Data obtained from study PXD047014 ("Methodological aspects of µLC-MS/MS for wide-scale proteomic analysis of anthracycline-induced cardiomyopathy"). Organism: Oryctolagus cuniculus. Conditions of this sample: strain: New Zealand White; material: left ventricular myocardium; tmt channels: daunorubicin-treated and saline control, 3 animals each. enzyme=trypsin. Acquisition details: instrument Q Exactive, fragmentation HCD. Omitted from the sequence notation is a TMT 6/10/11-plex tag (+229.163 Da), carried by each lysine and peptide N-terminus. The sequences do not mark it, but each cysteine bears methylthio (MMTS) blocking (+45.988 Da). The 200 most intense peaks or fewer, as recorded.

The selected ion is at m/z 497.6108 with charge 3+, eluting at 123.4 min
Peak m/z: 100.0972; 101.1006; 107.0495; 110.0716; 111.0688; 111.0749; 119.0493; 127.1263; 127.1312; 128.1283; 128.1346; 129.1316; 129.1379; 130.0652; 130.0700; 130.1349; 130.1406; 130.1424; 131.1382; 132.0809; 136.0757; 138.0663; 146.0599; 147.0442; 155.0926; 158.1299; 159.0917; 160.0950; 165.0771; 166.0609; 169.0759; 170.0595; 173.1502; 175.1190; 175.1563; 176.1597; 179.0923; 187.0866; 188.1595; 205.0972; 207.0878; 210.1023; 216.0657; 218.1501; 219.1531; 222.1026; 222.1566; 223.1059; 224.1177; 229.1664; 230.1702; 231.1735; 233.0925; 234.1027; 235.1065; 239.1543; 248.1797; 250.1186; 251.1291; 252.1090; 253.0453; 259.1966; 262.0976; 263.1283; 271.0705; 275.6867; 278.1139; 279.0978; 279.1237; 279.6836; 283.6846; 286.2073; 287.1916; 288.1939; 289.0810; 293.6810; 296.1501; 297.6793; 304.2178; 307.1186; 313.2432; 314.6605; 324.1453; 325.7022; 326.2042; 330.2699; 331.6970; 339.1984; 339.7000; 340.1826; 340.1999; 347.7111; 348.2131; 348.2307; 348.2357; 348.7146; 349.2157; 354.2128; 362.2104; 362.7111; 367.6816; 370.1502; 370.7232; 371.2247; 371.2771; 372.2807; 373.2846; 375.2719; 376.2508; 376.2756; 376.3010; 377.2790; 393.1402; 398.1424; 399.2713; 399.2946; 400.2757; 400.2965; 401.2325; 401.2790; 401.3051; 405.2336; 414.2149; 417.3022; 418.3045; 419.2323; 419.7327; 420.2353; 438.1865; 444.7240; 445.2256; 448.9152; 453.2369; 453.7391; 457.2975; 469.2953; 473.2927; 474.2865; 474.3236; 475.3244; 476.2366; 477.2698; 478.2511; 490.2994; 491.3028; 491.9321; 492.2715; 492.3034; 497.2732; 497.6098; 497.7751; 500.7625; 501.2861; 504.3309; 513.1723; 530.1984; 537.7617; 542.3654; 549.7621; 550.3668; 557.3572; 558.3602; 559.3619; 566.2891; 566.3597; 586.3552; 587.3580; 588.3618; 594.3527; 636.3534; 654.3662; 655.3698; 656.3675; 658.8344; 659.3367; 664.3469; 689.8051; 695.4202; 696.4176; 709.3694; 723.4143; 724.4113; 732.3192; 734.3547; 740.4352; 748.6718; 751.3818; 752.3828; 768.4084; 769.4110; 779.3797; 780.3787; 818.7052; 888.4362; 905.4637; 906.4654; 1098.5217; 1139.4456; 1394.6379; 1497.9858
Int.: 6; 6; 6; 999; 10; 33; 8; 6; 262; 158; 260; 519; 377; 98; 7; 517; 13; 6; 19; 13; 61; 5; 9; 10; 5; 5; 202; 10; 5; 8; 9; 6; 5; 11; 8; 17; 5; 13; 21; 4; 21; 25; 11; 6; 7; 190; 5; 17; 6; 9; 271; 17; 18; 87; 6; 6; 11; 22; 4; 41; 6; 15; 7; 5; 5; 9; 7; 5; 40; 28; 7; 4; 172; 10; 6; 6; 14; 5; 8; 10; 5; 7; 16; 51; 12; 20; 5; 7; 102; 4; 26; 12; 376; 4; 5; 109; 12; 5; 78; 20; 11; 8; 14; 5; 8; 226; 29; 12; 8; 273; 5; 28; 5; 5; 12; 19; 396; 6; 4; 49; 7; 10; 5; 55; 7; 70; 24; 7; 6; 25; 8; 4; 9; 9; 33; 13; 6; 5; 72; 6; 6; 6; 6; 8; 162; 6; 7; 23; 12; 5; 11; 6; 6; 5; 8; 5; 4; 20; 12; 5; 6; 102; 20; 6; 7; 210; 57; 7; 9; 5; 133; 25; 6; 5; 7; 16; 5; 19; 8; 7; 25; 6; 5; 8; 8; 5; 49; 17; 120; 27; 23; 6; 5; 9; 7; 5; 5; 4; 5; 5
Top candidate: GIWHNYDK (99%)
Mods: only the fixed ones
Monoisotopic mass: 1489.8083 Da
Mass error: +1.5 ppm
Share of listed intensity explained: 74%
Bonds covered: 7 of 7
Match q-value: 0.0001
From protein: Creatine kinase S-type, mitochondrial (CKMT2, G1T0U9)
Protein positions: 250-257
Protein's organism: Oryctolagus cuniculus
Neutral mass: 1489.811 Da
Ion assignments:
* 110.0716 = imm(H)
* 129.1316 = reporter ion
* 130.1349 = reporter ion
* 400.2757 = b2
* 129.1379 = reporter ion
* 376.2756 = y1
* 230.1702 = cleaved tag
* 127.1312 = reporter ion
* 128.1346 = reporter ion
* 372.2807 = a2
* 586.3552 = b3
* 159.0917 = imm(W)
* 287.1916 = b1
* 491.3028 = y2
* 128.1283 = reporter ion
* 654.3662 = y3
* 768.4084 = y4
* 558.3602 = a3
* 362.2104 = b4^2+
* 419.2323 = b5^2+
* 136.0757 = imm(Y)
* 587.3580 = b3 13C
* 751.3818 = y4-NH3
* 401.2790 = b2 13C
* 252.1090 = internal HN
* 111.0749 = imm(H) 13C
* 373.2846 = a2 13C
* 377.2790 = y1 13C
* 769.4110 = y4 13C
* 723.4143 = b4
* 655.3698 = y3 13C
* 444.7240 = y5-NH3^2+
* 419.7327 = b5^2+ 13C
* 492.3034 = y2 13C
* 250.1186 = internal NY-CO
* 362.7111 = b4^2+ 13C
* 559.3619 = a3 13C
* 695.4202 = a4
* 131.1382 = reporter ion
* 231.1735 = cleaved tag 13C
* 752.3828 = y4-NH3 13C
* 324.1453 = internal WH
* 259.1966 = a1
* 296.1501 = internal WH-CO
* 130.1406 = reporter ion
* 549.7621 = b7-NH3^2+
* 160.0950 = imm(W) 13C
* 288.1939 = b1 13C
* 453.2369 = y5^2+
* 453.7391 = y5^2+ 13C
* 888.4362 = y5-NH3
* 696.4176 = a4 13C
* 445.2256 = y5-NH3^2+ 13C
* 278.1139 = internal NY
* 492.2715 = p-NH3^3+ 13C
* 420.2353 = b5^2+ 13C2
* 588.3618 = b3 13C2
* 905.4637 = y5
* 473.2927 = y2-H2O
* 656.3675 = y3 13C2
* 130.1424 = reporter ion
* 438.1865 = internal WHN
* 491.9321 = p-NH3^3+
* 724.4113 = b4 13C
* 127.1263 = reporter ion
* 500.7625 = b6^2+
* 530.1984 = internal HNYD
* 636.3534 = y3-H2O
* 1098.5217 = b7-NH3
* 906.4654 = y5 13C
* 497.6098 = p^3+
* 279.0978 = internal YD
* 393.1402 = internal NYD
* 537.7617 = y6-NH3^2+